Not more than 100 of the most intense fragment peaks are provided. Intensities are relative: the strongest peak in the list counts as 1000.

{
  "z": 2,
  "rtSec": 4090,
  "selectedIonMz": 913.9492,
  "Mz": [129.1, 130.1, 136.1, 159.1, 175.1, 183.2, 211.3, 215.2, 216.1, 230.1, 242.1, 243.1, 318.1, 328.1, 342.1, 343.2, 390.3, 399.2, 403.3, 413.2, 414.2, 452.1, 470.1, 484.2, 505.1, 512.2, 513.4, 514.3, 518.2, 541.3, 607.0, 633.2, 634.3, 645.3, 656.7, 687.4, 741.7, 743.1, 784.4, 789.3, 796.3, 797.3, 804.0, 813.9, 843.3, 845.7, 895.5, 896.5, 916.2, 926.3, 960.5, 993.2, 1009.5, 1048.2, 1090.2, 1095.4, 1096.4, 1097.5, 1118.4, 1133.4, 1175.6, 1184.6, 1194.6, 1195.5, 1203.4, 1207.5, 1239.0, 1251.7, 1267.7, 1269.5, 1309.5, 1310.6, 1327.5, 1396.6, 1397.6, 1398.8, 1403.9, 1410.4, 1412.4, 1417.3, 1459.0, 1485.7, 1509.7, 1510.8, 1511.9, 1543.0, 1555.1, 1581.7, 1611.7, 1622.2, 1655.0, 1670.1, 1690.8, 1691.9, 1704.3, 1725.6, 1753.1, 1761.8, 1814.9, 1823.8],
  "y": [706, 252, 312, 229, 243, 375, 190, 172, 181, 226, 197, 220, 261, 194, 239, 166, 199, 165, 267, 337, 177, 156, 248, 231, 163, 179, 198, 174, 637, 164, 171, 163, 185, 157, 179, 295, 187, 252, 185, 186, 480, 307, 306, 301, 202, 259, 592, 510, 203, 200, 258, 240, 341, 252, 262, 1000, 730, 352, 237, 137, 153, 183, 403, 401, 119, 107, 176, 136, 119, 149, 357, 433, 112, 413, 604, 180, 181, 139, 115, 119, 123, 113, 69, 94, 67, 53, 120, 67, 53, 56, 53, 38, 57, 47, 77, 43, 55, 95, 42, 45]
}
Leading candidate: YGPLSDVSIVYDQQSR (confidence 99%)
Elemental formula: C80H123N21O28
Calculated mass: 1825.8846 Da
Precursor error: -0.4 ppm
Matched intensity: 30%
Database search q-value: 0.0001
Residues the ladder does not order: Y1-G2, S8-I9, Y11-Q13, Q14-S15
Peak identities:
  175.1 y1
  318.1 b3
  390.3 y3
  403.3 a4
  413.2 b4-H2O
  518.2 y4 or b5
  633.2 b6 or y5
  796.3 y6
  797.3 y6 M+1
  804.0 y14(2+)
  895.5 y7
  1095.4 y9
  1096.4 y9 M+1
  1194.6 y10
  1309.5 y11
  1396.6 y12
  1509.7 y13

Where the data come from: Species: Xenopus laevis. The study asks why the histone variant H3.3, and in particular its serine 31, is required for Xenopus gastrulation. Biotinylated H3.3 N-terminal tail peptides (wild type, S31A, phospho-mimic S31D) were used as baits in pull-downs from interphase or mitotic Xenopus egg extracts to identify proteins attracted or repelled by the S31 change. The sample: material: egg extract; extract: biotinylated H3.3 N-terminal tail peptide pull-down, streptavidin beads. Peptides were produced with trypsin as the protease. Acquisition: HCD on Orbitrap Fusion. Fragments were measured at unit resolution, so match them within 0.5 m/z.